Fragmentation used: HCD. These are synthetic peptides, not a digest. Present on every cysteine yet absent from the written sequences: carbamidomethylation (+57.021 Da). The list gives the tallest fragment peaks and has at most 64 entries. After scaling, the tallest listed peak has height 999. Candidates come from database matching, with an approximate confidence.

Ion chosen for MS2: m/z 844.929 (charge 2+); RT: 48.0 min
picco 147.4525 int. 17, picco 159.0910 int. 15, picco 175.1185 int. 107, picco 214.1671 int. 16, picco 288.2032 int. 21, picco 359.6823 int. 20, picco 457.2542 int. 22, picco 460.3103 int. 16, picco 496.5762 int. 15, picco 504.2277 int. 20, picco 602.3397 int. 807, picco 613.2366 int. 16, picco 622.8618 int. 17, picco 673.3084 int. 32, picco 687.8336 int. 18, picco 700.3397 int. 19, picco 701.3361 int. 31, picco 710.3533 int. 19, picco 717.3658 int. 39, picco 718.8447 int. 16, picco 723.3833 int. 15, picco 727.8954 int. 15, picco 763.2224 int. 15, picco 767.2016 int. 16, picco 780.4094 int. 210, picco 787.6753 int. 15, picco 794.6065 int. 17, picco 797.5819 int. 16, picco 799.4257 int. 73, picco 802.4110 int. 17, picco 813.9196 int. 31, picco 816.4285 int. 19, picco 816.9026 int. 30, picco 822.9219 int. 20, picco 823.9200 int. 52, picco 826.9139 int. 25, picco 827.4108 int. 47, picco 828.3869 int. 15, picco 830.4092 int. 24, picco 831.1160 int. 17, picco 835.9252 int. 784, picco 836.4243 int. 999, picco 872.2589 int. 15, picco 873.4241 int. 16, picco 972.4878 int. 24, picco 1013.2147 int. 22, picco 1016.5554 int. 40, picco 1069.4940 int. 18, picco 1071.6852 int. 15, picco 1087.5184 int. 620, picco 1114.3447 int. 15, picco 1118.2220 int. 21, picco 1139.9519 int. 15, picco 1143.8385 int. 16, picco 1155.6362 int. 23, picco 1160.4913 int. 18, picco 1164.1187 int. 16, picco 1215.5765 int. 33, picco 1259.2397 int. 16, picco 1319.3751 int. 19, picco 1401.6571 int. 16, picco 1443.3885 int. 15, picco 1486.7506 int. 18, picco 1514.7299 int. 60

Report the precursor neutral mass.
1687.843 Da, calculated as (m/z − 1.00728) × 2.

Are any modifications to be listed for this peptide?
The answer is no.

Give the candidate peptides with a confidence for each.
* ENCIRSIVDQWIR (prob. 99%)

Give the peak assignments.
m/z 159.0910: imm(W)
m/z 175.1185: y1
m/z 288.2032: y2
m/z 457.2542: y3-NH3
m/z 602.3397: y4
m/z 673.3084: b5
m/z 700.3397: y5-NH3
m/z 701.3361: b11 2+
m/z 717.3658: y5
m/z 723.3833: y11 2+
m/z 780.4094: y12 2+
m/z 816.4285: y6
m/z 835.9252: precursor-H2O 2+
m/z 836.4243: precursor-NH3 2+
m/z 873.4241: b7
m/z 972.4878: b8
m/z 1016.5554: y8
m/z 1087.5184: b9
m/z 1155.6362: y9-NH3
m/z 1215.5765: b10
m/z 1401.6571: b11
m/z 1486.7506: a12
m/z 1514.7299: b12

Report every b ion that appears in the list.
b5, b7, b8, b9, b10, b11 and b12.